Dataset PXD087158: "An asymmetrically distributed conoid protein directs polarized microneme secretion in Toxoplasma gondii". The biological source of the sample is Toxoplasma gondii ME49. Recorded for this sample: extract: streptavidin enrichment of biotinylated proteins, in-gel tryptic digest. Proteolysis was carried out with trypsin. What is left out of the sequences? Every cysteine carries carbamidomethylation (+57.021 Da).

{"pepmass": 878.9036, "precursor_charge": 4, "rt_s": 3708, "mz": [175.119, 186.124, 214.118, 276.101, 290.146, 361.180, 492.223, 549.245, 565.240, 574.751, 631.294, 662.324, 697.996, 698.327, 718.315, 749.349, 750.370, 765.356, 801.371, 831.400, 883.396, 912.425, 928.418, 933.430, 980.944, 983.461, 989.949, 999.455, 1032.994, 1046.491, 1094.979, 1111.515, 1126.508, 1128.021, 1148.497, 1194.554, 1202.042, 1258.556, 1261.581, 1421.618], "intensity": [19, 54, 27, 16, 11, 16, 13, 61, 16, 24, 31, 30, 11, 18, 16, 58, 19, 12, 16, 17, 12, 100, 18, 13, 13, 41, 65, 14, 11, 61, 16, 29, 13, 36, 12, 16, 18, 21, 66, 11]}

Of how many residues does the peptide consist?
Its length is 31 residues.

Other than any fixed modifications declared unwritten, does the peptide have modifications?
Yes. Modification(s): oxidation on M21.

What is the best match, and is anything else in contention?
NVSSEVHEHEIPGGQYTNLYM(ox)QAYSLGMADR
Chance of being right: 0.99

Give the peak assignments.
175.119	y1
186.124	a2
214.118	b2
276.101	internal M(ox)Q
290.146	y2
361.180	y3
492.223	y4
549.245	y5
574.751	b10++
631.294	b11++
662.324	y6
697.996	b19+++
698.327	b19+++ iso1
912.425	y8
980.944	b18-H2O++
983.461	y9
989.949	b18++
999.455	y26+++
1046.491	b19++
1111.515	y10
1126.508	y20++
1128.021	b20++
1148.497	b10
1194.554	y11-CH4SO
1258.556	y11
1261.581	b11
1421.618	y12

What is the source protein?
pyruvate carboxylase (TGME49_284190, S8F846), residues 1070 to 1100.

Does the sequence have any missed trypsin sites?
Missed cleavages: none.

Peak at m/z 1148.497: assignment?
That's b10 at m/z 1148.497, in other words the first 10 residues (NVSSEVHEHE), charge 1+.